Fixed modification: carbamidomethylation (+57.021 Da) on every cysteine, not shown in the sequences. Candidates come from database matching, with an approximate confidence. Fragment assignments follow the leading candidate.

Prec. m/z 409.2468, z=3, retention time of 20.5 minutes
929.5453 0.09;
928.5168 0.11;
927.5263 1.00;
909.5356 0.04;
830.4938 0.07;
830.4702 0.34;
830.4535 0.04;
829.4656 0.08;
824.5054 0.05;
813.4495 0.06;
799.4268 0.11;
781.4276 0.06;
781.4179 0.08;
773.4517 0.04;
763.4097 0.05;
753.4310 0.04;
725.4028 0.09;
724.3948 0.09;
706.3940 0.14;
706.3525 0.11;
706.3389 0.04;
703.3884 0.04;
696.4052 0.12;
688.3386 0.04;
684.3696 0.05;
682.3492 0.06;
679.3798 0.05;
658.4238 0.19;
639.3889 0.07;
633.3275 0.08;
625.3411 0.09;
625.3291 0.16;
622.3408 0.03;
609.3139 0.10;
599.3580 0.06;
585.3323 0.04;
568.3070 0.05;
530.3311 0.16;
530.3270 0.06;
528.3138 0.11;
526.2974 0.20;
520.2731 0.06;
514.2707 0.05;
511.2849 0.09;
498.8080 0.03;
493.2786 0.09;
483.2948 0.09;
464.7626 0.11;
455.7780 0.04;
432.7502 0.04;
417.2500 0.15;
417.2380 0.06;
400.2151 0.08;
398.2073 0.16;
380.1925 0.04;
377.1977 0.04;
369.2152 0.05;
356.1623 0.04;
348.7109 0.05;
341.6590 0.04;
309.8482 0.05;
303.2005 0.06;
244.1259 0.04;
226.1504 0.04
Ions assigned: y3 +VGK = 303.2005, y4 +N = 417.2500, y5 +I = 530.3311, y6 +K = 658.4238, y7 +D = 773.4517, y8 +G = 830.4702, y9 +P = 927.5263, y9^3 = 309.8482, y10^2 +K = 528.3138, b6 = 568.3070, b7 +K = 696.4052, b7^2 = 348.7109, y4-NH3 = 400.2151, y8-NH3 = 813.4495, b7-NH3 = 679.3798, internal PGDKI = 511.2849, internal PGDKIN = 625.3291
Interpretation: GLKPGDKINVGK
Estimated confidence: 0.99
Monoisotopic mass: 1224.7190 Da
Matched intensity: 46%
Order not fixed by the main ion series: G1-L2, V10-K12

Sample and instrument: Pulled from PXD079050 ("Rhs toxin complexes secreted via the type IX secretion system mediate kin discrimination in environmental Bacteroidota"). The sample was sourced from Chryseobacterium nematophagum. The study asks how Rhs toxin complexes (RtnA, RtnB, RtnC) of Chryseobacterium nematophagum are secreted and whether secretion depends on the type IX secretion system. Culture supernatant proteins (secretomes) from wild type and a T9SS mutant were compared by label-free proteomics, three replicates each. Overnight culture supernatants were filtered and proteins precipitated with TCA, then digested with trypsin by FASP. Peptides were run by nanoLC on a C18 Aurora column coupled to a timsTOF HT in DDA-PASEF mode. Experimental condition: material: culture supernatant (secreted proteins); genotype: wild type; time: overnight culture; extract: TCA precipitation. The enzyme used for digestion was trypsin. The data come from timsTOF HT.